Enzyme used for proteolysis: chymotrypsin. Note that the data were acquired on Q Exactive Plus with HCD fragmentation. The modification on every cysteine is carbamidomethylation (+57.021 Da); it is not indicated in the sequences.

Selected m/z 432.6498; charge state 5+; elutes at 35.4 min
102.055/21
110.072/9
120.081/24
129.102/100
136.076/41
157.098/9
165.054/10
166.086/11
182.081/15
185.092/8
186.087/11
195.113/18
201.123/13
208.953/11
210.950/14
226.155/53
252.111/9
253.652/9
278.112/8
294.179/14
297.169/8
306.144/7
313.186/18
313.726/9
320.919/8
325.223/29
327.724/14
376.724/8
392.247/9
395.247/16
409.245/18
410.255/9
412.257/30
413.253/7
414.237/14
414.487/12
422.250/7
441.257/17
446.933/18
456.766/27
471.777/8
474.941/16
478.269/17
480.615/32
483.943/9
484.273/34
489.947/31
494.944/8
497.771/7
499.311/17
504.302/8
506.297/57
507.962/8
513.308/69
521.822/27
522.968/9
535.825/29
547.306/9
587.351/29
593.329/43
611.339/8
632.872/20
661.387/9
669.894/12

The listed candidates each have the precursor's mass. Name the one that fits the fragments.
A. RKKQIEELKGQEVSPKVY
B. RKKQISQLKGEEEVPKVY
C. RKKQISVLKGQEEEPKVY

A fits best.

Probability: 98%
Assigned peaks:
m/z 182.08: y1
m/z 409.25: y3
m/z 506.30: y4
m/z 253.65: y4(2+)
m/z 593.33: y5
m/z 297.17: y5(2+)
m/z 327.72: b5(2+)
m/z 392.25: b6(2+)
m/z 456.77: b7(2+)
m/z 513.31: b8(2+)
m/z 669.89: b11(2+)
m/z 446.93: b11(3+)
m/z 489.95: b12(3+)
m/z 522.97: b13(3+)
m/z 504.30: b8-H2O(2+)
m/z 661.39: b11-NH3(2+)
m/z 313.19: internal-SPK
m/z 325.22: internal-PKV
m/z 412.26: internal-VSPK
m/z 102.06: imm E
m/z 136.08: imm Y